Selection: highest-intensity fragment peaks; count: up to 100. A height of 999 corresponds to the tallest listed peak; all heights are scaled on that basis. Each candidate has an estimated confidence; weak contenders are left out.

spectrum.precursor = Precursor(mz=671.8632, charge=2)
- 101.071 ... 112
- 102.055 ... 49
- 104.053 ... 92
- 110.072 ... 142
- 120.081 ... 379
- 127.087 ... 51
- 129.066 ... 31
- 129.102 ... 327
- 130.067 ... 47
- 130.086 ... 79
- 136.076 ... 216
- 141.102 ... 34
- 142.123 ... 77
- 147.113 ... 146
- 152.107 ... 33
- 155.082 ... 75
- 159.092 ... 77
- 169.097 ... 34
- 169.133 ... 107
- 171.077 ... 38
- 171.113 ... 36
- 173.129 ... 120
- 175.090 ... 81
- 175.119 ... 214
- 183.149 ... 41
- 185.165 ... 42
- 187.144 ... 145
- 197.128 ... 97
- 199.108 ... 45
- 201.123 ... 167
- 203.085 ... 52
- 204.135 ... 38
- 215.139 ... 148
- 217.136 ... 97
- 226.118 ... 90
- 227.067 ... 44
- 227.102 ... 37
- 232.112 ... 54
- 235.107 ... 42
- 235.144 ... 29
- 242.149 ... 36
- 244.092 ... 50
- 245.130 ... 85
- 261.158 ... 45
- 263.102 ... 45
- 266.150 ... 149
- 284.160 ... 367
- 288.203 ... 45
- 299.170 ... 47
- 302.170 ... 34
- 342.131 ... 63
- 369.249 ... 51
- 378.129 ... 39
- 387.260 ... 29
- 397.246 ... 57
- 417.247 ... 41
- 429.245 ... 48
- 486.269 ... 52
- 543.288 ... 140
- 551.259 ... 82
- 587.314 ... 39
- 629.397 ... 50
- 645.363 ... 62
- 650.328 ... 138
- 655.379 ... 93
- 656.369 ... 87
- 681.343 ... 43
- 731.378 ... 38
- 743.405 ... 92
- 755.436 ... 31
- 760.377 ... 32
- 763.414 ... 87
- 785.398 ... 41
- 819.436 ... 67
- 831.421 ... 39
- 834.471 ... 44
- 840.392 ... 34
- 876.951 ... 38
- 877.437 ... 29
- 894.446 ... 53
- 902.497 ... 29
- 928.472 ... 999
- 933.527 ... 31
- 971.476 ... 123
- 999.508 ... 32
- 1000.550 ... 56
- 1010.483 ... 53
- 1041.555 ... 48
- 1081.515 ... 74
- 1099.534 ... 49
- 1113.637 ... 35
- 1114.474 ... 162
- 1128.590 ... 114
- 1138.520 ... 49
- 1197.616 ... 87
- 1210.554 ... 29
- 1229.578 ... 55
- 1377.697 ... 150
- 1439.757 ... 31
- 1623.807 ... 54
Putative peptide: LTSLPADLDELR
Confidence: 99%
Chemical formula: C58H99N15O21
Error: -1.6 ppm
Explained intensity: 29%
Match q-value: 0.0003
Source protein: E3 ubiquitin-protein ligase LRSAM1 (NEMVEDRAFT_v1g241634, A7RYU6)
Measured neutral mass: 1341.712 Da
Interpreted peaks:
mz,ion
102.055,Imm-E
175.119,y1
187.144,a2
197.128,b2-H2O
215.139,b2
284.160,b3-H2O
288.203,y2
302.170,b3
397.246,b4-H2O
417.247,y3
645.363,y5
760.377,y6
831.421,y7
928.472,y8
1041.555,y9
1128.590,y10

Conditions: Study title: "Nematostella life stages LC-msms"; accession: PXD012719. Sample origin: Nematostella vectensis. The peptides come from proteins digested with trypsin. The instrument used was Q Exactive. Peaks come from MaxQuant's processed lists, in which most multiply charged fragments are given as 1+.